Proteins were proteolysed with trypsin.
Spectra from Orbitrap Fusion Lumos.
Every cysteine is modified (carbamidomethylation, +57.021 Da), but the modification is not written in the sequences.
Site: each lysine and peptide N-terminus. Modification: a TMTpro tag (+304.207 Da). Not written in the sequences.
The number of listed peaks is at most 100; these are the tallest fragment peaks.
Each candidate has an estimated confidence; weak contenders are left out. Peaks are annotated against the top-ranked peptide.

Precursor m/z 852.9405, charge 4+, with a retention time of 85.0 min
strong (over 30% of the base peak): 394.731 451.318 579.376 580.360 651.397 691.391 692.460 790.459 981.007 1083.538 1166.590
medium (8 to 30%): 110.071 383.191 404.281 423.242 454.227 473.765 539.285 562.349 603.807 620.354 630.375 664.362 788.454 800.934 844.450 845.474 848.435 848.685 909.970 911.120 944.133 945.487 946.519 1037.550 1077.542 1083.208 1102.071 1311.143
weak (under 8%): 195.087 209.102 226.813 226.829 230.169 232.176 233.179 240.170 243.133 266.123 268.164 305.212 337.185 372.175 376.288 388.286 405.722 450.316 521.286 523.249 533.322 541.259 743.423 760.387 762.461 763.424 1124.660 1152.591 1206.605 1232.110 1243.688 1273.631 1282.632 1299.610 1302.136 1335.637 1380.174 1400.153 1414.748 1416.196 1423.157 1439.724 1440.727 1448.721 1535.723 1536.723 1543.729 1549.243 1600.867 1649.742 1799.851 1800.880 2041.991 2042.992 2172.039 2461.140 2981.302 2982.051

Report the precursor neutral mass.
With 1.00728 as the proton mass, (m/z − 1.00728) × 4 = 3407.733 Da.

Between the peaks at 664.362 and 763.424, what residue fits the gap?
The residue matching the gap of 99.062 is valine (V), residue mass 99.068.

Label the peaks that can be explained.
110.07 = immonium H; 195.09 = internal GH; 209.10 = internal HA; 243.13 = internal LE; 266.12 = internal GHA; 305.21 = whole tag; 372.18 = internal LEE; 376.29 = a1; 394.73 = y4^2+; 404.28 = b1; 423.24 = y5^2+; 451.32 = y1; 473.77 = y6^2+; 533.32 = b2; 539.29 = y7^2+; 562.35 = y2-H2O; 580.36 = y2; 603.81 = y8^2+; 630.38 = b8^2+; 651.40 = y3; 664.36 = b3; 743.42 = b10^2+; 760.39 = y11^2+; 763.42 = b4; 788.45 = y4; 800.93 = b11^2+; 844.45 = b12^2+; 845.47 = y5; 848.44 = p-H2O^4+; 848.69 = p-NH3^4+; 909.97 = b13^2+; 945.49 = b14^2+; 946.52 = y6; 981.01 = b15^2+; 1037.55 = b16^2+; 1102.07 = b17^2+; 1166.59 = b18^2+; 1206.61 = y8; 1232.11 = b19^2+; 1273.63 = b20-H2O^2+; 1282.63 = b20^2+; 1302.14 = b21-H2O^2+; 1311.14 = b21^2+; 1335.64 = y9; 1448.72 = y10; 1600.87 = b11

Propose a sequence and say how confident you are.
{"VEMVQIVRPEDSMAALEEMTGHAEK": 0.99}
Probable co-eluting peptide: SEVAVPGIDASTFDGIIQK (3+), giving 521.29 = b2; 579.38 = y2; 620.35 = b3; 691.39 = b4; 692.46 = y3; 790.46 = b5; 1124.66 = y7